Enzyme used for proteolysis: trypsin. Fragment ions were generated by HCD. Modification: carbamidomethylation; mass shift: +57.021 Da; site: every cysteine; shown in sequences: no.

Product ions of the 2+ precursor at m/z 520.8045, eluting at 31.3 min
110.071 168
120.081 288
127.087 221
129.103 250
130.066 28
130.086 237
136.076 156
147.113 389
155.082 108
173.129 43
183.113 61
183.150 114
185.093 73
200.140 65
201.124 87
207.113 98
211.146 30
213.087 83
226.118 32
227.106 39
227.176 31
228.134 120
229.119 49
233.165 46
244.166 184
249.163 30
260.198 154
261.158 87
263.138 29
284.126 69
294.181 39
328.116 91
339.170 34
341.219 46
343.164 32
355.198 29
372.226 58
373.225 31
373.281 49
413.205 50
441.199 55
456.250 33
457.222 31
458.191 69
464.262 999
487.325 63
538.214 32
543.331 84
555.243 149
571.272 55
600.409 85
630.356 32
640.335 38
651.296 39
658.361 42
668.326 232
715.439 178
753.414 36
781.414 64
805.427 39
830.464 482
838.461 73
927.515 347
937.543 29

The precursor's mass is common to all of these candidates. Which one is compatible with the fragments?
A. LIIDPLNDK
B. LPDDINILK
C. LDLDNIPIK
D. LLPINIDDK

B, i.e. LPDDINILK. b and y ions that find a matching peak: 4 for A, 14 for B, 8 for C and 4 for D.

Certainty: 0.99
Fragment annotation:
147.113: y1
260.198: y2
373.281: y3
487.325: y4
244.166: y4^2+
600.409: y5
715.439: y6
830.464: y7
927.515: y8
464.262: y8^2+
211.146: b2
441.199: b4
668.326: b6
781.414: b7
129.103: y1-18
130.086: y1-17
651.296: b6-17
183.150: a2
413.205: a4
640.335: a6
753.414: a7
185.093: int. PD-28
200.140: int. IN-28
201.124: int. DI-28
213.087: int. PD
227.176: int. IL
228.134: int. IN
229.119: int. DI
328.116: int. PDD
341.219: int. INI
343.164: int. DIN
456.250: int. DINI
458.191: int. DDIN
555.243: int. PDDIN